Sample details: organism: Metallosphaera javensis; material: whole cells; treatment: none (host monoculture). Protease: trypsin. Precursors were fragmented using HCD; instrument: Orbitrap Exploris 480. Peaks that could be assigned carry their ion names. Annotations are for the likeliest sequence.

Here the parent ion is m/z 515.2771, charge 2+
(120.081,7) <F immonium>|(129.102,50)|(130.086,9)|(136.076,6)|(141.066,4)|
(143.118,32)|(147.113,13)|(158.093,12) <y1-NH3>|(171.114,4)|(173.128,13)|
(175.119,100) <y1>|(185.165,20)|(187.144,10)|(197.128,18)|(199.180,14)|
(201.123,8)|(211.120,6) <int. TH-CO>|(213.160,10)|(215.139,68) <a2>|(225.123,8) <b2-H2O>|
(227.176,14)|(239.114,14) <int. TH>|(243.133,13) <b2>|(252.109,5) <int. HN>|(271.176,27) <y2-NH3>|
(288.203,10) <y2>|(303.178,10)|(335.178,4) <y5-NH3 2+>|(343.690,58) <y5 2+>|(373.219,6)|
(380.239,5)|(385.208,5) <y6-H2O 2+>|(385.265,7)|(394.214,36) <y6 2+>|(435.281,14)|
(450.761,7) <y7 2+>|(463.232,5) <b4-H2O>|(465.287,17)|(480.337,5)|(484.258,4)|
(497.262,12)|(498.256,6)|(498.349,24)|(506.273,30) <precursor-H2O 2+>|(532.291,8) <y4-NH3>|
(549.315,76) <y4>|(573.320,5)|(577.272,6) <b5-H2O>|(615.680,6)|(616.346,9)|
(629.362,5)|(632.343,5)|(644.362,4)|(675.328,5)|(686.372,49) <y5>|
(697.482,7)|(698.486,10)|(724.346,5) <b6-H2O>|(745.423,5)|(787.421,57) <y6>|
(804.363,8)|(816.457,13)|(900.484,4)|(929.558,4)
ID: ELTHNFIR - 99%
PTMs: none
Bond coverage: 6 of 7
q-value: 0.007
Neutral mass: 1028.540 Da
Stretches of unproven order: N5-F6